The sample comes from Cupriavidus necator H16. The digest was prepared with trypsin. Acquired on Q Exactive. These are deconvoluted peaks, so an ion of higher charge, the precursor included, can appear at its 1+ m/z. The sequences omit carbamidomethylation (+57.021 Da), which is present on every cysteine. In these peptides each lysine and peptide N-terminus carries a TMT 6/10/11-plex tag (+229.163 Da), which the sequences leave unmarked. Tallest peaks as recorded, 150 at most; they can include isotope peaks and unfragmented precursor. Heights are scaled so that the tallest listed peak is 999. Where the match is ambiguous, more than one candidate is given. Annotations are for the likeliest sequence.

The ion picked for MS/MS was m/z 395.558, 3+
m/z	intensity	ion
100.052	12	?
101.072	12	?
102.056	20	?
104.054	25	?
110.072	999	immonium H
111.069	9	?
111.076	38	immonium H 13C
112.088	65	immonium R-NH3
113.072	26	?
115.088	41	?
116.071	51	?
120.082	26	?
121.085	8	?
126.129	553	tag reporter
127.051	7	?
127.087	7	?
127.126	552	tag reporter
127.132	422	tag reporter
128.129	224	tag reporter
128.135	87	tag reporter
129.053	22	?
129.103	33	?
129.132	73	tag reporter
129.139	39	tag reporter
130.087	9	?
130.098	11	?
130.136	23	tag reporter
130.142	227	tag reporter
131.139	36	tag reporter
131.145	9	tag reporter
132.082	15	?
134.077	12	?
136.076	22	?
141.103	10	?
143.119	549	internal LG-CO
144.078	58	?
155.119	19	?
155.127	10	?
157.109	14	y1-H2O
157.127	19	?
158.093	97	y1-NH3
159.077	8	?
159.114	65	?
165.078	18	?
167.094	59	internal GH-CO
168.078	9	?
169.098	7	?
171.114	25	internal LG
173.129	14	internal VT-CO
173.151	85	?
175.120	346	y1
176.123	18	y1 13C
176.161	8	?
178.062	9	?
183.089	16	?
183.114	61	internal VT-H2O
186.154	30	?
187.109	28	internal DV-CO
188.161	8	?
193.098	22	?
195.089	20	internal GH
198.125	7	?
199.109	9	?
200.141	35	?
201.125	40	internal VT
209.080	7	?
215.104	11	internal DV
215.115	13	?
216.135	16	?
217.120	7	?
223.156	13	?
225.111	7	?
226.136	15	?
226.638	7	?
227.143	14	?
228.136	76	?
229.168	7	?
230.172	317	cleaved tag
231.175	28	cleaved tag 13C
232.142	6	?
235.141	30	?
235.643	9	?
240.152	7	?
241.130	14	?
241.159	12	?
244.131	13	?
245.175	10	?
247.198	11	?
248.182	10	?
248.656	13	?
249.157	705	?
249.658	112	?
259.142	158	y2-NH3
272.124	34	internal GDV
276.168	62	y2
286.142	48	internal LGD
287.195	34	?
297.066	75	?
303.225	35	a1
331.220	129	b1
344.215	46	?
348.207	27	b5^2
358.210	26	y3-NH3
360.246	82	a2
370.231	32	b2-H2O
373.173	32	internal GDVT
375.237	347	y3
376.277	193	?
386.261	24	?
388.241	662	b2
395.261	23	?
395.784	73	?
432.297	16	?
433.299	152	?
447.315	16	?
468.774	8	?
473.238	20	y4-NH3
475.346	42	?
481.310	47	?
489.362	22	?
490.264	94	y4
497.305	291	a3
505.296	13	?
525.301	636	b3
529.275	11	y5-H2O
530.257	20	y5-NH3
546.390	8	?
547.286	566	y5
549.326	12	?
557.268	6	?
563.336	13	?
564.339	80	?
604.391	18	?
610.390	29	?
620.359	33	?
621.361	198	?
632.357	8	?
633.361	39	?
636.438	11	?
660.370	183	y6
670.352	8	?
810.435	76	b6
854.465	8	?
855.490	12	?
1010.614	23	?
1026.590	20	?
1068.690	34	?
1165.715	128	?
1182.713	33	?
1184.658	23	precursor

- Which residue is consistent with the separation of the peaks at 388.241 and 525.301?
  gap=137.060; residue=histidine (H); residue mass=137.059

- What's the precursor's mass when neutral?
  With 1.00728 as the proton mass, (m/z − 1.00728) × 3 = 1183.652 Da.

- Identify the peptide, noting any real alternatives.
  TGHLGDVTR
Confidence in the match: almost certain

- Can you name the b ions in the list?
  b1, b2, b3, b5 and b6.